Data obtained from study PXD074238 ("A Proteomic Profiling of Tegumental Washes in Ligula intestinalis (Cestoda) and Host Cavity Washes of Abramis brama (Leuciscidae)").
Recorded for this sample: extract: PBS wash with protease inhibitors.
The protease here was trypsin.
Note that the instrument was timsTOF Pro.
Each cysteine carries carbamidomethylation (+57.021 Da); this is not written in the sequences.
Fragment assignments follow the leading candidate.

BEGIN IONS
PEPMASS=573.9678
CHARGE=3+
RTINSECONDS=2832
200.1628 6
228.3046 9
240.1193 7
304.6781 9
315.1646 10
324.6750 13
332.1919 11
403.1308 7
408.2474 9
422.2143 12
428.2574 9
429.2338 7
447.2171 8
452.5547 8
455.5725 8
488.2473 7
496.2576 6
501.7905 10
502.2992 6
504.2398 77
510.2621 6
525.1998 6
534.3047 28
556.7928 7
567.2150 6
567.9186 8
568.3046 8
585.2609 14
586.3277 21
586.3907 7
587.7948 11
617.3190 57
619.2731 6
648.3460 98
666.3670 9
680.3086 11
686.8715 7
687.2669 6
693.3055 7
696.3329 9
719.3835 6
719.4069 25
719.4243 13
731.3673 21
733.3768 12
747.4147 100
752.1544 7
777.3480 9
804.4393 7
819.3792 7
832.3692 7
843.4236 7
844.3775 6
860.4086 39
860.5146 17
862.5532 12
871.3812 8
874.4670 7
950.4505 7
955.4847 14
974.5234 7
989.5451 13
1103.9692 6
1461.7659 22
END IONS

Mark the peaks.
332.1919: y3 +GQK; 447.2171: y4 +D; 504.2398: y5 +G; 617.3190: y6 +L; 731.3673: y7 +N; 860.4086: y8 +E; 534.3047: b4; 648.3460: b5 +N; 324.6750: b5²⁺; 747.4147: b6 +V; 989.5451: b8 +LE; 315.1646: y3-NH3; 955.4847: y9-H2O; 568.3046: precursor-NH3³⁺

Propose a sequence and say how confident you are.
RYTLNVLENLGDGQK (firm, 99%)

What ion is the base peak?
Peak m/z 747.4147 -> b6: the first 6 residues (RYTLNV), charge 1+.